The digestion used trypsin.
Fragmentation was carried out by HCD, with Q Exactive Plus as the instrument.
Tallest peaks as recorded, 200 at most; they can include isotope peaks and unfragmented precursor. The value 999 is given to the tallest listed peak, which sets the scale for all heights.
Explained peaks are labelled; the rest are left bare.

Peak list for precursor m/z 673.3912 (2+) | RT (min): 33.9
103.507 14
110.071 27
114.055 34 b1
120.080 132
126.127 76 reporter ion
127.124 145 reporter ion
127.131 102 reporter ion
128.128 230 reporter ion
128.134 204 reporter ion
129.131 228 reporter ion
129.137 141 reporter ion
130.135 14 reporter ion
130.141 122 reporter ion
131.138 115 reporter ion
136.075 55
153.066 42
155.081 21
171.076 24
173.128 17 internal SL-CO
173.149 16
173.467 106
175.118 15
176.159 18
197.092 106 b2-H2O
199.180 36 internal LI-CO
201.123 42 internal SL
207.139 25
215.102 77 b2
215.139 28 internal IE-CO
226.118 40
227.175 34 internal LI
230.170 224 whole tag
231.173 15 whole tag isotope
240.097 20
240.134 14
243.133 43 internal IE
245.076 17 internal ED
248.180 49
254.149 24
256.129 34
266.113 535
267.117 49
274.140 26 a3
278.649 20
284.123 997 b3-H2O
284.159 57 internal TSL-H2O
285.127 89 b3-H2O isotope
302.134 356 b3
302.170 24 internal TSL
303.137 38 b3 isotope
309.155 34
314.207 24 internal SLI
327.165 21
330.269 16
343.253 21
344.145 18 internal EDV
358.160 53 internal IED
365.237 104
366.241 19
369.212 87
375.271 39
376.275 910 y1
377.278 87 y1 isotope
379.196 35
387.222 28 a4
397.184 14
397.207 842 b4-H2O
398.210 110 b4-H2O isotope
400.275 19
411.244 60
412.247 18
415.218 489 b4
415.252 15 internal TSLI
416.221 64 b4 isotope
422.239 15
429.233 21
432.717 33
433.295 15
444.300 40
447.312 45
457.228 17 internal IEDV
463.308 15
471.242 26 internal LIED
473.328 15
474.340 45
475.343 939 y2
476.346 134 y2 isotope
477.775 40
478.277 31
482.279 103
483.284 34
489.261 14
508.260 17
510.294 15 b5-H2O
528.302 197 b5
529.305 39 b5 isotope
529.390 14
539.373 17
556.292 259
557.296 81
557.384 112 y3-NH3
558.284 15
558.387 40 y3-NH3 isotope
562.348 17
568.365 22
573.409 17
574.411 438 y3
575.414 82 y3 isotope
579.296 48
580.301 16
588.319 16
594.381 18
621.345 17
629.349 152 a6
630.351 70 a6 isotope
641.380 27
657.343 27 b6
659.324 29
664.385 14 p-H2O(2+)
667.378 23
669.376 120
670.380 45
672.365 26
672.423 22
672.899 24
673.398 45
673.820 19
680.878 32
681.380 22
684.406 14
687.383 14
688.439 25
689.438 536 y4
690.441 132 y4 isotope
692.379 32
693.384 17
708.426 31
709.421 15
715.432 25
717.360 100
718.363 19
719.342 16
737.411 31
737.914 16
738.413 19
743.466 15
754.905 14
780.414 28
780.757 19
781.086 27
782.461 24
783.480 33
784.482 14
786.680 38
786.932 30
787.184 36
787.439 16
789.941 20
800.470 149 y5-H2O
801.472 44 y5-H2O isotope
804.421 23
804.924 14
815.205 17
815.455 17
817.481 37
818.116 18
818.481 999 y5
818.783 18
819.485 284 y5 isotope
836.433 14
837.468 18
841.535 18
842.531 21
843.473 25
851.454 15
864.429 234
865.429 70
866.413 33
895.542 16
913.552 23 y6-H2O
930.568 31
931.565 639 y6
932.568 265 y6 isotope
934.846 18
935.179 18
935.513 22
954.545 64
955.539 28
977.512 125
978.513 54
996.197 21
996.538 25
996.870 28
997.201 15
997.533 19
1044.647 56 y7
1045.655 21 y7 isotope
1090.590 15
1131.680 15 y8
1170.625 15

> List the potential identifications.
{"[Acetyl]-ATSLIEDVVK[TMT6plex]": 0.99}

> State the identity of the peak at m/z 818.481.
At m/z 818.481: y5, corresponding to the last 5 residues (EDVVK), charge 1+.

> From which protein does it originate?
Non-specific serine/threonine protein kinase (CTHT_0029300, G0S842, Chaetomium thermophilum), residues 2 to 11.

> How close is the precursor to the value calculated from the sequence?
Calculation gives m/z 673.3924, hence an error of -1.8 ppm.

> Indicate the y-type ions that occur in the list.
y1, y2, y3, y4, y5, y6, y7 and y8.